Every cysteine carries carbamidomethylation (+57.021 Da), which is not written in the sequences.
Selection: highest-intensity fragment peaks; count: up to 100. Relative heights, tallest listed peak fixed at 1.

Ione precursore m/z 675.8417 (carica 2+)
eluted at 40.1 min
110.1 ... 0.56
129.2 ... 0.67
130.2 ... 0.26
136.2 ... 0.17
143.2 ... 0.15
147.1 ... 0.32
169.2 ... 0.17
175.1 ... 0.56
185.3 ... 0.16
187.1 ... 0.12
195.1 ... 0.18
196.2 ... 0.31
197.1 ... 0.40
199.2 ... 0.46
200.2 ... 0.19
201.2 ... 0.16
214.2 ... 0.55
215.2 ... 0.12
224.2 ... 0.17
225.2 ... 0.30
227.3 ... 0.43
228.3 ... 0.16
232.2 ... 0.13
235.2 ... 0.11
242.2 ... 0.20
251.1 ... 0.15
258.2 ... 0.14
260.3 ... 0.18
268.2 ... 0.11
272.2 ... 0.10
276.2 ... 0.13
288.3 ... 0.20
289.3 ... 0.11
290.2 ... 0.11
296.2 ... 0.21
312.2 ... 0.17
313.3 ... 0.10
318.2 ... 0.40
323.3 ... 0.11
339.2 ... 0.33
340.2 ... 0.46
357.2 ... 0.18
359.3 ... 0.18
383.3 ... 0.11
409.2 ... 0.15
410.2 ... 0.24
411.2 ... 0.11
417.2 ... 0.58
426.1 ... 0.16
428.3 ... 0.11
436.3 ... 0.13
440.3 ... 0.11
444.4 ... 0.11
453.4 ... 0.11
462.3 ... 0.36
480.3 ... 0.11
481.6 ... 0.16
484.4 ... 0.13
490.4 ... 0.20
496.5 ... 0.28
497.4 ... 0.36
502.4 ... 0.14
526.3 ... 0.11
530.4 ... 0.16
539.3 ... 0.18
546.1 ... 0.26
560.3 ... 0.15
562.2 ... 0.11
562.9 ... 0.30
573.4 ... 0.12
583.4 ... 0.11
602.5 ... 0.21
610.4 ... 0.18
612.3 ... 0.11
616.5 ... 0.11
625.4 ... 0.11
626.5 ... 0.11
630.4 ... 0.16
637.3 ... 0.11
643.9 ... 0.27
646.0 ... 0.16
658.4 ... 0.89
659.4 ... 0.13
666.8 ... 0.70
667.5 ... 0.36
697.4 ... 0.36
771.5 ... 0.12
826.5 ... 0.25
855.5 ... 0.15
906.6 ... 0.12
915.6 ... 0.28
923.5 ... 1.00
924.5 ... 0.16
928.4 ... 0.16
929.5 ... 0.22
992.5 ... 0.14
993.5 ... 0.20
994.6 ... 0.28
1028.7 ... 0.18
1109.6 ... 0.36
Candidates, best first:
1. QLDAPESALNHR (prob. 0.99)
PTMs: none; Monoisotopic mass: 1349.6688 Da; Intensity explained: 35%; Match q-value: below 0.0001; Measured neutral mass: 1349.669 Da; Residues whose order the peaks leave open: Q1-L2
Fragment annotation: 923.5 y8, 666.8 prec-H2O++, 175.1 y1, 110.1 immonium H, 214.2 a2, 340.2 b3-NH3 or y6-H2O++, 1109.6 y10, 462.3 y8++, 697.4 y6, 339.2 b3-H2O, 225.2 b2-NH3, 994.6 y9, 826.5 y7, 410.2 b4-H2O, 242.2 b2, 539.3 y4, 610.4 y5, 357.2 b3, 224.2 b2-H2O, 312.2 y2, 426.1 y3, 924.5 y8 isotope, 409.2 y3-NH3, 637.3 b6-NH3, 428.3 b4

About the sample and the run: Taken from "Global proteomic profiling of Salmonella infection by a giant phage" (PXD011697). Organism(s): Salmonella phage SPN3US. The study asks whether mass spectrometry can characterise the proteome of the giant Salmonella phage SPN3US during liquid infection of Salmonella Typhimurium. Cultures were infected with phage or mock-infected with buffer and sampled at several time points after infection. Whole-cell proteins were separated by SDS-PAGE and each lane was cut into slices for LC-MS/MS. Sample conditions: material: cells; medium: M9CA medium with glucose. Peptides were produced with trypsin as the protease. The instrument in this experiment was Orbitrap Fusion Lumos. Low-resolution MS/MS; allow 0.5 m/z on fragment masses.